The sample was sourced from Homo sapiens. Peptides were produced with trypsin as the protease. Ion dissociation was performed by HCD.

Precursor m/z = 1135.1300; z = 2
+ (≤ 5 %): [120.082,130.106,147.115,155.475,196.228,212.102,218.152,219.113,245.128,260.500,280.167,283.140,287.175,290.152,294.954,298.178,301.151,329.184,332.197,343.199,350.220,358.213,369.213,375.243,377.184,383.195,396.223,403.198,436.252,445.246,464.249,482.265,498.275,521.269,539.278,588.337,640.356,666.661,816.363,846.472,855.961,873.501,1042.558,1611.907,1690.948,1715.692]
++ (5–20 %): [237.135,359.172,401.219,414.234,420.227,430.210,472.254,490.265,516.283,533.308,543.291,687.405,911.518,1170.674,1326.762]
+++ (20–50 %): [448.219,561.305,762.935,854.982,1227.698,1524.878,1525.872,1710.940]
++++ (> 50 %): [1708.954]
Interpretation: FAASALPSPTVGPSLSVVQLEAK
Confidence: firm, 99%
Mods: none
Calculated mass: 2268.2365 Da
Precursor error: +3.9 ppm
Cleavages seen: 15 of 22
Protein match: Trinucleotide repeat-containing gene 18 protein (TNRC18, O15417)
Labelled peaks:
120.082 → imm. F
147.115 → y1
218.152 → y2
219.113 → b2
280.167 → int LPS-H2O
290.152 → b3
298.178 → int LPS
301.151 → int AASA
329.184 → y3-H2O
343.199 → int ASAL
359.172 → b4-H2O
369.213 → int SALP
377.184 → b4
383.195 → int PSPT
414.234 → int SVVQ
420.227 → a5
430.210 → b5-H2O
448.219 → b5
482.265 → int PSPTV
533.308 → a6
543.291 → b6-H2O
561.305 → b6
588.337 → y5
640.356 → b7-H2O
687.405 → y6
762.935 → y15(2+)
846.472 → y17-NH3(2+)
854.982 → y17(2+)
873.501 → y8
911.518 → y18(2+)
1042.558 → b11
1170.674 → y11
1227.698 → y12
1326.762 → y13
1524.878 → y15
1525.872 → y15+i
1611.907 → y16
1690.948 → y17-H2O
1708.954 → y17